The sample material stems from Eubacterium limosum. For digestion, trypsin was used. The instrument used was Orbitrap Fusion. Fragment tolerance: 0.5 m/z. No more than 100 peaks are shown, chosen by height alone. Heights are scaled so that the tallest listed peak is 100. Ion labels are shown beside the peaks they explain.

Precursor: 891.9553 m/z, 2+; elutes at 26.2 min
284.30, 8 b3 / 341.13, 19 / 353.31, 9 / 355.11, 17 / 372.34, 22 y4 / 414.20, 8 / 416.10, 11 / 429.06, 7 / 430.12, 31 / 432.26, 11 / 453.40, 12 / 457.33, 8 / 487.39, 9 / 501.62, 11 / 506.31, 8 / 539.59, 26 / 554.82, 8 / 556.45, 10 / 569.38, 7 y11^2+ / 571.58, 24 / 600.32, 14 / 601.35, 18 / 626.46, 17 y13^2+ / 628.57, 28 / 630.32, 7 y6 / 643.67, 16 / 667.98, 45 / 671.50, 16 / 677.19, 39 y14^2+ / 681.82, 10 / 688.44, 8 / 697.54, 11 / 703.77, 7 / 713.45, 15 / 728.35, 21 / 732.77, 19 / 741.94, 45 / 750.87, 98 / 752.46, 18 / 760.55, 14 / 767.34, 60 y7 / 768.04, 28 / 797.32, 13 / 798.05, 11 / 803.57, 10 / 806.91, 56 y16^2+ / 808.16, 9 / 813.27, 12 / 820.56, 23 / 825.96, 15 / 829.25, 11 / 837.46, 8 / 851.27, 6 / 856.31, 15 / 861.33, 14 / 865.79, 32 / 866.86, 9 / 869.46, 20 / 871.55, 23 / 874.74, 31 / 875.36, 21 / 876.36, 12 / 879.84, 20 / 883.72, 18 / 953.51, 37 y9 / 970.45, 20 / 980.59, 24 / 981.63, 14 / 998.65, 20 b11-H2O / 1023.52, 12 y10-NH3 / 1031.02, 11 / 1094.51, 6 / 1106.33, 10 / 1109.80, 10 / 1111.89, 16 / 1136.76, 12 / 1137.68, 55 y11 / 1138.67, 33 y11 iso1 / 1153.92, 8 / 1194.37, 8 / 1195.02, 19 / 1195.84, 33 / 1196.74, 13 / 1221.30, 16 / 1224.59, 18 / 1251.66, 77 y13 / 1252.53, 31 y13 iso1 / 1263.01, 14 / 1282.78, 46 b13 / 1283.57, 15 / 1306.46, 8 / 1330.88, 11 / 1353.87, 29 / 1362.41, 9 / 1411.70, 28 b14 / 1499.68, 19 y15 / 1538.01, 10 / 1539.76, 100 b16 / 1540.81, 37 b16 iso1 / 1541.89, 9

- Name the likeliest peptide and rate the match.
  GIIFTGGPSSVHEEGAPK (99%)